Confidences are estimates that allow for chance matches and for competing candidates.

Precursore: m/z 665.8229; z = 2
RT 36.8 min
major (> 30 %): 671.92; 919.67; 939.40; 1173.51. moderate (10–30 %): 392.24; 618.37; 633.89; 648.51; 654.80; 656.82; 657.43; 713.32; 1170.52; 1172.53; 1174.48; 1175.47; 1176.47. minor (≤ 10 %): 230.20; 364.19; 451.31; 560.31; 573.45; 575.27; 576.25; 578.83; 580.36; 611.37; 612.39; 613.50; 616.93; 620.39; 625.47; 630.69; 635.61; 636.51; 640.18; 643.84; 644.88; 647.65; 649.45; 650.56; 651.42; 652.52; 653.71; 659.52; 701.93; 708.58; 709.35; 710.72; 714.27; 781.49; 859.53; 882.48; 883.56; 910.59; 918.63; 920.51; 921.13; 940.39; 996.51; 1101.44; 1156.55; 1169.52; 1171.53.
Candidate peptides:
1. [TMTpro]-SPEYTNC[Carbamidomethyl]R [99%]
Modified residues: a TMTpro tag on the N-terminus and carbamidomethylation on C7
Molecular formula: C49[13C]7H88N14[15N]2O19S
Calculated monoisotopic mass: 1329.6308 Da
Share of listed intensity explained: 21%
Bond coverage: 6 of 7
Taxon: Homo sapiens
Neutral mass: 1329.631 Da
Ions assigned: y7+ 939.40, b1+ 392.24, b3+ 618.37, y5+ 713.32, prec-H2O++ 656.82, b4+ 781.49, y7+ 13C 940.39, b5+ 882.48, b6+ 996.51, y5+ 13C 714.27, b7+ 1156.55, a1+ 364.19

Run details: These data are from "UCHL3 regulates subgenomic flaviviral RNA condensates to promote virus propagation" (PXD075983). The biological material was derived from Homo sapiens. Experimental condition: strain: HEK293; material: streptavidin pulldown of cell lysate; extract: biotinylated proteins (BASU proximity labelling, streptavidin enrichment); mixed conditions: ZIKV sfRNA-BoxB or control RNA motif, Zika virus or mock infection. Cleavage enzyme: trypsin. The mass spectrometer used was Q Exactive HF, with CID as the fragmentation method. Fragment masses are of low resolution, good to about 0.5 m/z.